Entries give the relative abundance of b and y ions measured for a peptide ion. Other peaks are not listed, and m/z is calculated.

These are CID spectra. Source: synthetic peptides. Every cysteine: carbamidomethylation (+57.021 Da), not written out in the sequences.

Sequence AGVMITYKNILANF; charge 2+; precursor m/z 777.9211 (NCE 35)
280.129	14 "y(2)"
351.166	11 "y(3)"
359.175	4 "b(4)"
464.250	12 "y(4)"
472.259	7 "b(5)"
489.758	2 "b(9)²⁺"
542.295	2 "y(9)²⁺"
546.299	6 "b(10)²⁺"
573.307	8 "b(6)"
577.334	2 "y(5)"
598.837	8 "y(10)²⁺"
602.842	22 "b(11)²⁺"
638.360	25 "b(12)²⁺"
664.358	8 "y(11)²⁺"
691.377	11 "y(6)"
695.382	100 "b(13)²⁺"
713.892	13 "y(12)²⁺"
736.370	15 "b(7)"
742.403	9 "y(13)²⁺"
819.472	9 "y(7)"
864.465	5 "b(8)"
978.508	4 "b(9)"
982.536	15 "y(8)"
1083.583	13 "y(9)"
1091.592	34 "b(10)"
1196.667	4 "y(10)"
1204.676	45 "b(11)"
1275.713	44 "b(12)"

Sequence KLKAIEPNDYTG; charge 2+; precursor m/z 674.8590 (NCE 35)
242.186	3 "b(2)"
340.150	7 "y(3)"
342.226	2 "b(6)²⁺"
370.281	6 "b(3)"
441.318	4 "b(4)"
447.774	1 "b(8)²⁺"
505.287	11 "b(9)²⁺"
554.402	38 "b(5)"
569.220	3 "y(5)"
586.819	30 "b(10)²⁺"
610.812	7 "y(11)²⁺"
637.343	100 "b(11)²⁺"
666.273	90 "y(6)"
683.445	31 "b(6)"
780.498	4 "b(7)"
795.316	14 "y(7)"
894.541	3 "b(8)"
908.400	2 "y(8)"
979.437	5 "y(9)"
1009.568	29 "b(9)"
1107.532	6 "y(10)"
1172.631	20 "b(10)"
1220.616	18 "y(11)"

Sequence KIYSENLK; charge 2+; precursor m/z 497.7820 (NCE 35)
147.113	1 "y(1)"
242.186	7 "b(2)"
246.644	2 "b(4)²⁺"
260.197	1 "y(2)"
374.240	6 "y(3)"
377.193	1 "y(6)²⁺"
405.250	3 "b(3)"
433.735	1 "y(7)²⁺"
590.314	16 "y(5)"
621.324	2 "b(5)"
735.367	4 "b(6)"
753.378	100 "y(6)"
848.451	9 "b(7)"
866.462	63 "y(7)"

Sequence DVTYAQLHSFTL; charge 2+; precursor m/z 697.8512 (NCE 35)
215.103	4 "b(2)"
233.150	19 "y(2)"
316.150	5 "b(3)"
359.200	2 "y(6)²⁺"
458.748	2 "y(8)²⁺"
464.730	2 "b(8)²⁺"
467.250	5 "y(4)"
479.214	3 "b(4)"
508.246	3 "b(9)²⁺"
540.280	5 "y(9)²⁺"
550.251	15 "b(5)"
581.780	22 "b(10)²⁺"
590.803	46 "y(10)²⁺"
604.309	27 "y(5)"
632.304	100 "b(11)²⁺"
640.338	9 "y(11)²⁺"
678.309	11 "b(6)"
717.393	13 "y(6)"
791.393	16 "b(7)"
845.452	19 "y(7)"
916.489	25 "y(8)"
928.452	23 "b(8)"
1015.484	4 "b(9)"
1079.552	14 "y(9)"
1162.553	77 "b(10)"
1180.600	11 "y(10)"
1263.600	8 "b(11)"

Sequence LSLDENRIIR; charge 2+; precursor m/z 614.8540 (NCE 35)
175.119	6 "y(1)"
201.123	3 "b(2)"
288.203	10 "y(2)"
314.207	1 "b(3)"
336.219	31 "y(5)²⁺"
401.287	100 "y(3)"
414.714	2 "b(7)²⁺"
429.234	3 "b(4)"
458.254	11 "y(7)²⁺"
514.796	7 "y(8)²⁺"
557.388	2 "y(4)"
558.277	15 "b(5)"
671.431	8 "y(5)"
672.320	4 "b(6)"
800.474	3 "y(6)"
828.421	12 "b(7)"
915.501	3 "y(7)"
941.505	11 "b(8)"
1054.589	42 "b(9)"

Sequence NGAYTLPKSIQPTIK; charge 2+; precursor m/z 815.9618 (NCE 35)
243.109	4 "b(3)"
260.197	1 "y(2)"
361.245	1 "y(3)"
406.172	3 "b(4)"
423.229	1 "b(8)²⁺"
458.297	15 "y(4)"
506.314	5 "y(9)²⁺"
507.220	2 "b(5)"
562.856	2 "y(10)²⁺"
586.356	6 "y(5)"
587.317	2 "b(11)²⁺"
613.379	6 "y(11)²⁺"
620.304	5 "b(6)"
686.367	3 "b(13)²⁺"
694.911	17 "y(12)²⁺"
699.440	3 "y(6)"
717.357	2 "b(7)"
730.430	7 "y(13)²⁺"
742.909	2 "b(14)²⁺"
758.940	6 "y(14)²⁺"
786.472	10 "y(7)"
914.567	3 "y(8)"
932.484	2 "b(9)"
1011.620	100 "y(9)"
1045.568	4 "b(10)"
1124.704	16 "y(10)"
1173.626	14 "b(11)"
1225.751	14 "y(11)"
1371.727	3 "b(13)"
1388.815	6 "y(12)"
1484.811	3 "b(14)"

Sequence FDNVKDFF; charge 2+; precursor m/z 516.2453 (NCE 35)
166.086	44 "y(1)"
263.103	53 "b(2)"
278.642	1 "y(4)²⁺"
313.155	15 "y(2)"
360.172	2 "b(6)²⁺"
377.146	20 "b(3)"
385.198	4 "y(6)²⁺"
428.182	5 "y(3)"
433.706	20 "b(7)²⁺"
442.711	6 "y(7)²⁺"
476.214	30 "b(4)"
556.277	69 "y(4)"
604.309	8 "b(5)"
655.345	29 "y(5)"
719.336	18 "b(6)"
769.388	100 "y(6)"
866.404	100 "b(7)"
884.415	21 "y(7)"

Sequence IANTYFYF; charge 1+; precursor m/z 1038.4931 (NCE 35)
400.219	4 "b(4)"
563.282	23 "b(5)"
639.281	13 "y(4)"
710.351	32 "b(6)"
740.329	6 "y(5)"
854.372	11 "y(6)"
873.414	100 "b(7)"
925.409	6 "y(7)"